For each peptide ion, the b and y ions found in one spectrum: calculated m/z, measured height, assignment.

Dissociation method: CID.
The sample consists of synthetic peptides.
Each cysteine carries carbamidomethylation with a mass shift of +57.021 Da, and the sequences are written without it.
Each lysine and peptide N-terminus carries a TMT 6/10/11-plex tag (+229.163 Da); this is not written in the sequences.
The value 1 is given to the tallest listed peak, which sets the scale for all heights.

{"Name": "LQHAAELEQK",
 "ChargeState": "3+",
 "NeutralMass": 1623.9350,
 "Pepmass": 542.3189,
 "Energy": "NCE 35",
 "ions": [[252.67, 0.030, "y2++"], [304.69, 0.150, "b3++"], [317.19, 0.020, "y3++"], [340.21, 0.200, "b4++"], [373.73, 0.020, "y4++"], [376.28, 0.630, "y1"], [438.26, 0.020, "y5++"], [440.25, 1.000, "b6++"], [471.31, 0.060, "b2"], [473.77, 0.010, "y6++"], [496.79, 0.780, "b7++"], [504.33, 0.550, "y2"], [509.29, 0.050, "y7++"], [561.31, 0.870, "b8++"], [577.82, 0.010, "y8++"], [608.37, 0.100, "b3"], [625.34, 0.470, "b9++"], [633.38, 0.420, "y3"], [679.41, 0.050, "b4"], [746.46, 0.150, "y4"], [750.45, 0.030, "b5"], [875.50, 0.090, "y5"], [879.49, 0.030, "b6"], [946.54, 0.060, "y6"], [992.57, 0.010, "b7"], [1121.62, 0.010, "b8"]]}

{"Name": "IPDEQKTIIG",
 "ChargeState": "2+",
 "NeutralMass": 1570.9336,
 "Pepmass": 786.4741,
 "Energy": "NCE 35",
 "ions": [[343.25, 0.390, "b1"], [440.31, 0.010, "b2"], [555.33, 0.360, "b3"], [585.35, 0.100, "b6++"], [615.35, 0.080, "y9++"], [635.87, 0.250, "b7++"], [684.38, 0.080, "b4"], [692.42, 0.710, "b8++"], [748.96, 0.800, "b9++"], [760.51, 0.040, "y5"], [812.44, 0.020, "b5"], [888.57, 0.070, "y6"], [1017.61, 0.320, "y7"], [1132.64, 0.020, "y8"], [1229.69, 1.000, "y9"]]}

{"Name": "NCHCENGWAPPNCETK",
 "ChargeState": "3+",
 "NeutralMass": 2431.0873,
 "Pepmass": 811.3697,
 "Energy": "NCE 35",
 "ions": [[376.28, 0.020, "y1"], [465.69, 0.010, "b5++"], [477.32, 0.040, "y2"], [489.25, 0.070, "y6++"], [522.71, 0.040, "b6++"], [537.78, 1.000, "y7++"], [551.22, 0.120, "b7++"], [573.29, 0.090, "y8++"], [606.37, 0.040, "y3"], [641.30, 0.030, "b3"], [644.26, 0.220, "b8++"], [666.33, 0.010, "y9++"], [679.78, 0.910, "b9++"], [728.31, 0.080, "b10++"], [751.87, 0.010, "y11++"], [766.40, 0.050, "y4"], [776.83, 0.020, "b11++"], [833.86, 0.010, "b12++"], [880.44, 0.030, "y5"], [913.87, 0.010, "b13++"], [930.38, 0.020, "b5"], [977.49, 0.100, "y6"], [978.39, 0.060, "b14++"], [1028.92, 0.010, "b15++"], [1044.42, 0.010, "b6"], [1074.55, 0.600, "y7"], [1101.44, 0.010, "b7"], [1145.58, 0.100, "y8"], [1287.52, 0.050, "b8"], [1358.56, 0.360, "b9"]]}

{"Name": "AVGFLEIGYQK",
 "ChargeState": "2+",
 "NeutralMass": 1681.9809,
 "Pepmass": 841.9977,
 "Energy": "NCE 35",
 "ions": [[301.21, 0.290, "b1"], [376.28, 0.340, "y1"], [400.28, 0.300, "b2"], [457.30, 0.270, "b3"], [504.33, 0.280, "y2"], [604.37, 0.550, "b4"], [667.40, 0.270, "y3"], [691.90, 0.020, "y10++"], [717.45, 0.540, "b5"], [724.42, 1.000, "y4"], [837.50, 0.110, "y5"], [846.49, 0.460, "b6"]]}

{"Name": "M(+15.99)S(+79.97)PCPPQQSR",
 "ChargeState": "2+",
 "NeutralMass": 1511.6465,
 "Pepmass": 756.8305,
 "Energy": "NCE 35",
 "ions": [[262.15, 0.020, "y2"], [356.69, 0.010, "y6++"], [377.21, 0.040, "b1"], [390.21, 0.020, "y3"], [518.27, 0.010, "y4"], [544.20, 0.140, "b2"], [615.32, 0.120, "y5"], [641.26, 0.020, "b3"], [712.37, 0.660, "y6"], [801.29, 0.200, "b4"], [969.46, 1.000, "y8"], [1123.45, 0.030, "b7"], [1136.46, 0.020, "y9"], [1251.51, 0.020, "b8"]]}

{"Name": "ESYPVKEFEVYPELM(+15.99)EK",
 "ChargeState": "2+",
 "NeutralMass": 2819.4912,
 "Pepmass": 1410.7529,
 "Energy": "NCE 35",
 "ions": [[609.31, 0.143, "b3"], [805.43, 0.143, "b5"], [991.53, 0.571, "y6"], [1106.60, 0.428, "y14++"], [1154.60, 0.714, "y7"], [1162.69, 0.286, "b6"], [1223.12, 0.286, "b16++"], [1253.66, 0.143, "y8"], [1291.73, 0.571, "b7"], [1438.80, 0.143, "b8"], [1529.78, 0.143, "y10"], [1567.84, 0.428, "b9"], [1666.91, 0.857, "b10"], [1829.97, 1.000, "b11"]]}